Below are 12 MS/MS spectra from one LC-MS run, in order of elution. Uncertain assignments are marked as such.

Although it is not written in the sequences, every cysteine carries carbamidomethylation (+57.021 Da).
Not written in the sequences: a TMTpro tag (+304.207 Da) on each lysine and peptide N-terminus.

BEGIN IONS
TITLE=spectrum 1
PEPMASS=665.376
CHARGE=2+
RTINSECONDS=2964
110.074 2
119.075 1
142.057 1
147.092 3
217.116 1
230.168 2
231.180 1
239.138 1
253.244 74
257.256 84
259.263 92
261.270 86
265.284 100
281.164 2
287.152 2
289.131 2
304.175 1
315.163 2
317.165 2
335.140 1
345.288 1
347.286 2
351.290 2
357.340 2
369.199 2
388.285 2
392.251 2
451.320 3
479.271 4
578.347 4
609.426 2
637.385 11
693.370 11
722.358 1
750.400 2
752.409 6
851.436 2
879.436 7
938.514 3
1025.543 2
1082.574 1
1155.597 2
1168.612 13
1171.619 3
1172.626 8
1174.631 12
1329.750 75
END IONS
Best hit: SSVDGEK - probable
Formula: C44[13C]14H98N10[15N]4O20
Calculated monoisotopic mass: 1328.7433 Da
Backbone bonds with an ion: 6 of 6
Peak labels: 392.251: b1; 451.320: y1; 479.271: b2; 578.347: b3; 637.385: y3; 693.370: b4; 750.400: b5; 752.409: y4; 879.436: b6; 938.514: y6; 1329.750: precursor

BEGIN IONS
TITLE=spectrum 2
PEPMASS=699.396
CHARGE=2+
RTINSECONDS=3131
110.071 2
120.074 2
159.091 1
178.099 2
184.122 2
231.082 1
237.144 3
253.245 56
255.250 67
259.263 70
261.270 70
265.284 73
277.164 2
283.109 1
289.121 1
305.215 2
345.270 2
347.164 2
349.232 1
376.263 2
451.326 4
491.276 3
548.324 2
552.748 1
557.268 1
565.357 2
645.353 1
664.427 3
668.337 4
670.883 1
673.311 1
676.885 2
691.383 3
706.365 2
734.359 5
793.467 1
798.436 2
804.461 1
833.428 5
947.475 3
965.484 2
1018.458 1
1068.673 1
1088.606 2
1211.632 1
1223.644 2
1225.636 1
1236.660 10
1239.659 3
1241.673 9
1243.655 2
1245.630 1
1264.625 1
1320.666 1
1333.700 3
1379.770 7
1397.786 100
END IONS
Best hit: ADNEVNK - probable
Formula: C47[13C]14H102N12[15N]4O20
Calculated monoisotopic mass: 1396.7807 Da
Backbone bonds with an ion: 5 of 6
Peak labels: 305.215: intact tag; 491.276: b2; 565.357: y2; 664.427: y3; 706.365: a4; 734.359: b4; 793.467: y4; 833.428: b5; 947.475: b6; 1397.786: precursor

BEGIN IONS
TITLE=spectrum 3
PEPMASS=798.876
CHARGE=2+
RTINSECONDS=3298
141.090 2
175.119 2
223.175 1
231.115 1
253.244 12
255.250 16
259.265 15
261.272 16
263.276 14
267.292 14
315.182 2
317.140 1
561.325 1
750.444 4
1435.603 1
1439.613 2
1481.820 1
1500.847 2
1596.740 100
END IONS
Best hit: TDENGLCPACR - uncertain
Peak labels: 175.119: y1; 317.140: y2-18; 1596.740: precursor

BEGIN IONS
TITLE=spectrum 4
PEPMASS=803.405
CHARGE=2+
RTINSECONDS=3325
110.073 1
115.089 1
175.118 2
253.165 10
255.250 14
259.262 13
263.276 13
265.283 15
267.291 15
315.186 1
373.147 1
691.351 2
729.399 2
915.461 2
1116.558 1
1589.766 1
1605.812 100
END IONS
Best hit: AAEDGEGNAGAALR - uncertain
Peak labels: 175.118: y1; 691.351: b4; 729.399: y8; 915.461: y10; 1605.812: precursor

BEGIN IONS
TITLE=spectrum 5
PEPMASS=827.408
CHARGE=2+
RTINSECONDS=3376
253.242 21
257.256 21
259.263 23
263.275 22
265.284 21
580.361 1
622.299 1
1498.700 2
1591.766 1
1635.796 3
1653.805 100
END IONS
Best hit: SDDSSYDEK - probable
Formula: C57[13C]14H110N12[15N]4O28
Calculated monoisotopic mass: 1652.8027 Da
Backbone bonds with an ion: 2 of 8
Protein: Serine--tRNA ligase, cytoplasmic (SARS1, P26636)
Species: Cricetulus griseus
Peak labels: 580.361: y2; 622.299: b3; 1653.805: precursor

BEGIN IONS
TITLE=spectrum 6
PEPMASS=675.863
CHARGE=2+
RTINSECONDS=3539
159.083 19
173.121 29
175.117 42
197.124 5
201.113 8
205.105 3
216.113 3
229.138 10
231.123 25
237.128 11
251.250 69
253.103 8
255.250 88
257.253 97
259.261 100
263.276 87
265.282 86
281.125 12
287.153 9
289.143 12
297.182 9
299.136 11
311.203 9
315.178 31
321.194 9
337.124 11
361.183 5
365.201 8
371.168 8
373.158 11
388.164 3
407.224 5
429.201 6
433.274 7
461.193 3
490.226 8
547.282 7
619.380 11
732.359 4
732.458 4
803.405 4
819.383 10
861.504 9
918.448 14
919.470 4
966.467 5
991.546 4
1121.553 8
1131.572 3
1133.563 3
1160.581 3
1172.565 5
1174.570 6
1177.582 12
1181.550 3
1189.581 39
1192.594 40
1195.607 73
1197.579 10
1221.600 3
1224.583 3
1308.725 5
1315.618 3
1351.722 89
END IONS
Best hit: QVSIEEGER - probable
Formula: C50[13C]7H96N14[15N]2O21
Calculated monoisotopic mass: 1349.7111 Da
Backbone bonds with an ion: 7 of 8
Peak labels: 175.117: y1; 361.183: y3; 433.274: b1; 490.226: y4; 619.380: b3; 732.359: y6; 732.458: b4; 819.383: y7; 861.504: b5; 918.448: y8

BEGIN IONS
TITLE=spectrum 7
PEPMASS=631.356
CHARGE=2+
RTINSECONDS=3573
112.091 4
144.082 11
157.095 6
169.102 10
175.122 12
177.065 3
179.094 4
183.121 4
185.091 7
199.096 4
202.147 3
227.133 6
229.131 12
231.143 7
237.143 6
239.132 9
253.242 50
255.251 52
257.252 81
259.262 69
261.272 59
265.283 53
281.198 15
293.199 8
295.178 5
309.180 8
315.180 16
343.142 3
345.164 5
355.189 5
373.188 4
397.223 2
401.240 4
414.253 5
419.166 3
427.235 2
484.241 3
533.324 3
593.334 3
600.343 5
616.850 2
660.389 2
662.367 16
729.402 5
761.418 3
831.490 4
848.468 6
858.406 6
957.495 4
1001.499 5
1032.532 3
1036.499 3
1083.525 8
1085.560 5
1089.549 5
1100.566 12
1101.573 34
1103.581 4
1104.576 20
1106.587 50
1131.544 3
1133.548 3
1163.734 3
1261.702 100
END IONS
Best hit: VEEVSPAAR - probable
Formula: C48[13C]7H93N13[15N]2O18
Calculated monoisotopic mass: 1260.6999 Da
Backbone bonds with an ion: 4 of 8
Peak labels: 175.122: y1; 229.131: y2-17; 397.223: y4-17; 414.253: y4; 533.324: b2; 600.343: y6; 662.367: b3; 729.402: y7; 848.468: b5; 1261.702: precursor

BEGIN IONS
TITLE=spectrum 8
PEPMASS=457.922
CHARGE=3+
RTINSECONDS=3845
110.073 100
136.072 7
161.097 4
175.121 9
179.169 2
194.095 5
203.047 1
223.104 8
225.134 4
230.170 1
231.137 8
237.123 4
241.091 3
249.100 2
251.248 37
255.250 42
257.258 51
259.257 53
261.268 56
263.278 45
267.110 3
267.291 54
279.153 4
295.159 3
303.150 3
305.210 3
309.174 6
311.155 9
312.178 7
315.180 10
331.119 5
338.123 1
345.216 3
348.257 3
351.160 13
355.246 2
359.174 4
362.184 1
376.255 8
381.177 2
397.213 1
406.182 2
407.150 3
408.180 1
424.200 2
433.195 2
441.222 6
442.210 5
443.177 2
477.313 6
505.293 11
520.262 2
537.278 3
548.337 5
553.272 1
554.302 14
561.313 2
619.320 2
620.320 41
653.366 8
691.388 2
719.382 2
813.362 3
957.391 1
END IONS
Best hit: AEDVVLEHR - secure
Formula: C53[13C]7H99N15[15N]2O19
Calculated monoisotopic mass: 1370.7479 Da
Backbone bonds with an ion: 8 of 8
Peak labels: 110.073: imm. H; 175.121: y1; 312.178: y2; 348.257: a1; 376.255: b1; 424.200: y3-17; 441.222: y3; 505.293: b2; 537.278: y4-17; 554.302: y4; 620.320: b3; 653.366: y5; 719.382: b4

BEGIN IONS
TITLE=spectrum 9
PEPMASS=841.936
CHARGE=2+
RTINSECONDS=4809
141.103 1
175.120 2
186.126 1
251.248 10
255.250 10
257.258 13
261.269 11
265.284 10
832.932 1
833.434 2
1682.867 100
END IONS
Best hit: LCTNVTESEVAR - uncertain
Peak labels: 175.120: y1; 832.932: precursor-18(2+); 833.434: precursor-17(2+); 1682.867: precursor

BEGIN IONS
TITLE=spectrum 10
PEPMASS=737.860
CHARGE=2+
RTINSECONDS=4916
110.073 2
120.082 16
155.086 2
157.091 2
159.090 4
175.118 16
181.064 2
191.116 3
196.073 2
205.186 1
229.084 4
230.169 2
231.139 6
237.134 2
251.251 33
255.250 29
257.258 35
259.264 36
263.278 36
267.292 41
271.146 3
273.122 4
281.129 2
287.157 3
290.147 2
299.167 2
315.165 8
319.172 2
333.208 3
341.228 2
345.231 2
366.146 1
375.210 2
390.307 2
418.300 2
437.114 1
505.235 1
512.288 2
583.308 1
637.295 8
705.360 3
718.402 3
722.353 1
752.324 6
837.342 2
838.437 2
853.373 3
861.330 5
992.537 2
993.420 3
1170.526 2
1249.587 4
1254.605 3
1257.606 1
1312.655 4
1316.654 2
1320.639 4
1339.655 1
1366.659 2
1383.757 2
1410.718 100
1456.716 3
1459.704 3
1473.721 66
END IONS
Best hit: LGM(+15.99)TDAFEDR - probable
Formula: C56[13C]7H100N14[15N]2O22S
Calculated monoisotopic mass: 1473.7094 Da
Backbone bonds with an ion: 6 of 9
Peak labels: 120.082: imm. F; 175.118: y1; 273.122: y2-17; 290.147: y2; 390.307: a1; 418.300: b1; 637.295: y5; 752.324: y6; 838.437: b5; 853.373: y7; 992.537: b7-64

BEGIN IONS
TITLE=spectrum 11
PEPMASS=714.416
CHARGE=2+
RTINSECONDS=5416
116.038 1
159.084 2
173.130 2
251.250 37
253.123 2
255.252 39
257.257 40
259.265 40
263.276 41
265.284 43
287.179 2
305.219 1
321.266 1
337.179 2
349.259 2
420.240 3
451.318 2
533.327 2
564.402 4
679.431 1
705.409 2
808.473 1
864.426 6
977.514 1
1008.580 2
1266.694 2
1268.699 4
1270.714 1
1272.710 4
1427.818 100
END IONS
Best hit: DISEDIK - uncertain or DISEDLK - outside chance
I/L variants: identical fragment masses.
Peak labels (top candidate): 420.240: b1; 451.318: y1; 533.327: b2; 564.402: y2; 679.431: y3; 705.409: precursor-18(2+); 808.473: y4; 864.426: b5; 977.514: b6; 1008.580: y6; 1427.818: precursor

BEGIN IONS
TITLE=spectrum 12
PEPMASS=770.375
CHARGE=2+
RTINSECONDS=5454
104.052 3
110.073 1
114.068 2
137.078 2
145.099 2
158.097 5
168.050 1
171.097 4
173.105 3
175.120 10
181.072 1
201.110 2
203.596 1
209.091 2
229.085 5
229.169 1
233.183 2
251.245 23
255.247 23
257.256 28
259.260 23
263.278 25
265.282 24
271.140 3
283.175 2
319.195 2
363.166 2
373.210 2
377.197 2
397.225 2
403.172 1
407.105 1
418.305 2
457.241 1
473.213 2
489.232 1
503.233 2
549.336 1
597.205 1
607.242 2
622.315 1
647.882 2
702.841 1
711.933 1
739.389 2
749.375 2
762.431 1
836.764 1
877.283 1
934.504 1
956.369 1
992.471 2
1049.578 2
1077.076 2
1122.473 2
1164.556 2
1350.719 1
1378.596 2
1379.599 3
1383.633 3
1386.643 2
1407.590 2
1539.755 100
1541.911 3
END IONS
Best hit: LMPTADDDMAR - probable
Formula: C57[13C]7H107N15[15N]2O22S2
Calculated monoisotopic mass: 1538.7394 Da
Backbone bonds with an ion: 5 of 10
Peak labels: 104.052: imm. M; 175.120: y1; 377.197: y3; 418.305: b1; 549.336: b2; 607.242: y5; 1122.473: y10; 1539.755: precursor

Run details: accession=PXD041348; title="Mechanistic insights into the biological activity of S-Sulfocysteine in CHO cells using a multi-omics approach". Sample origin: Cricetulus griseus. Recorded for this sample: run type: fraction series; strain: CHO-K1 GS; material: cells; extract: tryptic peptides, high pH reversed-phase fraction; fraction: fraction 1. Proteolysis was carried out with trypsin. Measured on timsTOF Pro.